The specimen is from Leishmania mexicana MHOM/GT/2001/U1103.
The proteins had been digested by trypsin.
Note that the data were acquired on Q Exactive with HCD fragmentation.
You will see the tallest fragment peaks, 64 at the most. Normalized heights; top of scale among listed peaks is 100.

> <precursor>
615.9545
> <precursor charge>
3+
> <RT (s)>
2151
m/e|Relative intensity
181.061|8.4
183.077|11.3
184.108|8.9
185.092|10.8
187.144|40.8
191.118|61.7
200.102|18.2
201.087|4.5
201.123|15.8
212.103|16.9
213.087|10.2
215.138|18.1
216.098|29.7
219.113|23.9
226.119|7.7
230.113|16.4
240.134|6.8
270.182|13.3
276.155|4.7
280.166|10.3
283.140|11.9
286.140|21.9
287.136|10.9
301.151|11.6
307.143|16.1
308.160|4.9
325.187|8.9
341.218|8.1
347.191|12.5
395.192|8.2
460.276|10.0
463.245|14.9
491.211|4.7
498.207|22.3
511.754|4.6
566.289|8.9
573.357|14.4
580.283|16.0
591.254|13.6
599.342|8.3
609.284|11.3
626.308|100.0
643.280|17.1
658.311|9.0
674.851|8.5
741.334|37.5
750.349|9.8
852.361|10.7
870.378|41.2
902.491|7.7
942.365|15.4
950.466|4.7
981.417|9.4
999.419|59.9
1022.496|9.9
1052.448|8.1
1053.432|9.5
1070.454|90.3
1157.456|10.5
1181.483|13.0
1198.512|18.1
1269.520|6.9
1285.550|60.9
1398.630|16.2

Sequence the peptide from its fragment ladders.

The neutral mass is 1844.842 Da for the 3+ precursor at m/z 615.9545.

Here is the y series, read from the C-terminus and starting from water plus a proton (19.018):
y2 307.143: +288.125 = a gap that may be C(+57.02) + K (this step gives no order)
y3 463.245: +156.102 = R
y4 626.308: +163.063 = Y
y5 741.334: +115.026 = D
y6 870.378: +129.044 = E
y7 999.419: +129.041 = E
y8 1070.454: +71.035 = A
y9 1198.512: +128.058 = Q
y10 1285.550: +87.038 = S
y11 1398.630: +113.080 = L/I
Subtract the last y ion from the whole peptide (MH+): 447.22 = a gap of unknown composition

From these steps alone: [gap 447.22]LSQAEEDYR[gap 288.125]. Each L may be isoleucine.

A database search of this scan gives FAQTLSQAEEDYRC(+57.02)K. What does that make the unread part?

- FAQT: calculated 447.212, observed 447.22
- C(+57.02)K: calculated 288.126, observed 288.125
Peptide mass: 1844.836 Da (calculated).

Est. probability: 0.99
Assigned peaks: 626.308 -> y4; 1070.454 -> y8; 191.118 -> a2; 1285.550 -> y10; 999.419 -> y7; 870.378 -> y6; 187.144 -> internal TL-CO; 741.334 -> y5; 216.098 -> internal SQ; 219.113 -> b2; 200.102 -> internal AQ; 215.138 -> internal TL; 1198.512 -> y9; 643.280 -> y10++; 212.103 -> internal QT-H2O; 230.113 -> internal QT; 1398.630 -> y11; 307.143 -> y2; 201.123 -> internal LS; 463.245 -> y3; 591.254 -> y9-NH3++; 1181.483 -> y9-NH3; 283.140 -> internal AQT-H2O; 301.151 -> internal AQT; 183.077 -> internal AE-H2O; 609.284 -> y4-NH3; 287.136 -> internal SQA; 852.361 -> y6-H2O; 750.349 -> y12++; 1053.432 -> y8-NH3; 981.417 -> y7-H2O; 1052.448 -> y8-H2O; 491.211 -> y7-H2O++; 201.087 -> internal AE